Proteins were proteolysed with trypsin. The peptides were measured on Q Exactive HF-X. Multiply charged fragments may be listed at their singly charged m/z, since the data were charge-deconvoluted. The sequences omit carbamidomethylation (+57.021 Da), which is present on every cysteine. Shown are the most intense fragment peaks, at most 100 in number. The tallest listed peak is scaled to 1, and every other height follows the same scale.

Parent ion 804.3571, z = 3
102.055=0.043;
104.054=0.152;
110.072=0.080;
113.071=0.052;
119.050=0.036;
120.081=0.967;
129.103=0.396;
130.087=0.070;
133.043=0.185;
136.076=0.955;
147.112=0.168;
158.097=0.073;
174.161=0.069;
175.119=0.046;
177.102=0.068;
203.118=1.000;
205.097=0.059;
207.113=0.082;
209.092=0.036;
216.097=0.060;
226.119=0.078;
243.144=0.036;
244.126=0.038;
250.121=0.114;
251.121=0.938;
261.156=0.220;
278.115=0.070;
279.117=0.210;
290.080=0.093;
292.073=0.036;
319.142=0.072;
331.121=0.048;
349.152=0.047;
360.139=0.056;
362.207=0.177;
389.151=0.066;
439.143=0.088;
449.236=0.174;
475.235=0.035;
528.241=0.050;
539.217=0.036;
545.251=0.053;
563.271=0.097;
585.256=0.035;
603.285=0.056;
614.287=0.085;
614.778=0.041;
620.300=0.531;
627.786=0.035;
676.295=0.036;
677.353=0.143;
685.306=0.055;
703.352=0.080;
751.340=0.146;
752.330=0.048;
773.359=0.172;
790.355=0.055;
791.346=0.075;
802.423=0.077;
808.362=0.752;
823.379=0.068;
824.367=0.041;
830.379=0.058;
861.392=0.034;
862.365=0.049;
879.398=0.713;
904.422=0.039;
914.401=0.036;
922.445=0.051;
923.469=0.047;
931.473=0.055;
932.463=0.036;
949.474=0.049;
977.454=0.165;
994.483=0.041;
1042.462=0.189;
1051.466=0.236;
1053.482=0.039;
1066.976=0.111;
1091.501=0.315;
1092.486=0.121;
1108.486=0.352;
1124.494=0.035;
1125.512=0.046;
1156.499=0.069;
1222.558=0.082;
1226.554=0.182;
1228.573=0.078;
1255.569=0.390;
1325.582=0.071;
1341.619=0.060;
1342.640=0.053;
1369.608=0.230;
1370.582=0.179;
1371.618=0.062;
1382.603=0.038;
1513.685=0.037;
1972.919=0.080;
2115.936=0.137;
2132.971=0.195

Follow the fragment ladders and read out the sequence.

Precursor neutral mass is 2410.049 Da (m/z 804.3571, charge state 3+).

y ladder as read from the C-terminus, with water plus a proton (19.018) as the base:
y1 147.112: +128.094 = K
y2 261.156: +114.044 = N
y3 362.207: +101.051 = T
y4 449.236: +87.029 = S
y5 563.271: +114.035 = N
y6 620.300: +57.029 = G
y7 751.340: +131.040 = M
y8 808.362: +57.022 = G
y9 879.398: +71.036 = A
y10 1042.462: +163.064 = Y
y11 1156.499: +114.037 = N
y? 1972.919: +816.420 = an open gap
Remainder from the last y ion to MH+: 438.14 = an open gap

From the N-terminus, the b series, with one proton (1.007) as its origin:
b2 279.117: +278.110 = a gap, perhaps D + Y, or F + M
b3 439.143: +160.026 = C(+57.02)
b? 1051.466: +612.323 = an open gap
b? 1108.486: +57.020 = G
b? 1255.569: +147.083 = F
b? 1369.608: +114.039 = N

That gives {278.110}C{612.323}GFNYAGMGNSTNK; these steps do not settle the rest.

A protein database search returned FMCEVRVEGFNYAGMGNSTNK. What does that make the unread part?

FM accounts for the 278.110 gap (calc. 278.109).
EVRVE accounts for the 612.323 gap (calc. 612.323).
Calculated mass 2410.050 Da; observed 2410.049 Da.

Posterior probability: 99%
Identified fragments:
| m/z | ion |
|---|---|
| 102.055 | immonium E |
| 104.054 | immonium M |
| 120.081 | immonium F |
| 129.103 | y1-H2O |
| 130.087 | y1-NH3 |
| 133.043 | immonium C(cam) |
| 136.076 | immonium Y |
| 147.112 | y1 |
| 177.102 | int. GF-CO |
| 205.097 | int. GF |
| 216.097 | int. TN |
| 243.144 | y2-H2O |
| 244.126 | y2-NH3 |
| 250.121 | int. NY-CO |
| 251.121 | a2 |
| 261.156 | y2 |
| 278.115 | int. NY |
| 279.117 | b2 |
| 290.080 | int. CE |
| 319.142 | int. GFN |
| 349.152 | int. NYA |
| 362.207 | y3 |
| 389.151 | int. CEV |
| 439.143 | b3 |
| 449.236 | y4 |
| 545.251 | int. CEVR |
| 563.271 | y5 |
| 620.300 | y6 |
| 676.295 | b11-H2O++ |
| 685.306 | b11++ |
| 751.340 | y7 |
| 790.355 | y8-H2O |
| 791.346 | y8-NH3 |
| 808.362 | y8 |
| 861.392 | y9-H2O |
| 862.365 | y9-NH3 |
| 879.398 | y9 |
| 904.422 | b7-H2O |
| 1042.462 | y10 |
| 1051.466 | b8 |
| 1066.976 | y19++ |
| 1108.486 | b9 |
| 1156.499 | y11 |
| 1255.569 | b10 |
| 1369.608 | b11 |
| 1972.919 | y18 |
| 2115.936 | y19-NH3 |
| 2132.971 | y19 |